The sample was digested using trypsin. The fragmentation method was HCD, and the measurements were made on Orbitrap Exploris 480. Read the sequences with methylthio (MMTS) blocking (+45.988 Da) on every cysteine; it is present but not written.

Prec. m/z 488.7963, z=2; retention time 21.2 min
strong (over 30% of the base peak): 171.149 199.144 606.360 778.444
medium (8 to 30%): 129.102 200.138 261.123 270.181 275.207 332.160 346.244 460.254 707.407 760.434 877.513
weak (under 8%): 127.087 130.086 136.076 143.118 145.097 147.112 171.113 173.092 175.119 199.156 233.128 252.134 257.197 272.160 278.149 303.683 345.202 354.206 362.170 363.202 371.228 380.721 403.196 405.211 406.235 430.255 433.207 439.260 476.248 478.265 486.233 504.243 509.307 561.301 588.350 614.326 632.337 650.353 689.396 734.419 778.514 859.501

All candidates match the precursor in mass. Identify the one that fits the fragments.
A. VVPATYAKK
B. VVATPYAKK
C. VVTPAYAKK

Answer: B

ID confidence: 99%
Peaks accounted for: 129.102: y1-H2O+, 130.086: y1-NH3+, 136.076: imm. Y, 143.118: int. VA-CO, 145.097: int. AT-CO, 147.112: y1+, 171.113: int. VA, 171.149: a2+, 173.092: int. AT, 199.144: b2+, 200.138: int. AK, 233.128: int. PY-CO, 257.197: y2-H2O+, 261.123: int. PY, 270.181: b3+, 272.160: int. VAT, 275.207: y2+, 303.683: y5++, 332.160: int. PYA, 345.202: y6-H2O++, 346.244: y3+, 354.206: y6++, 362.170: int. TPY, 363.202: int. YAK, 371.228: b4+, 380.721: y7-H2O++, 430.255: y8-H2O++, 433.207: int. ATPY, 439.260: y8++, 460.254: int. PYAK, 509.307: y4+, 606.360: y5+, 689.396: y6-H2O+, 707.407: y6+, 760.434: y7-H2O+, 778.444: y7+, 859.501: y8-H2O+, 877.513: y8+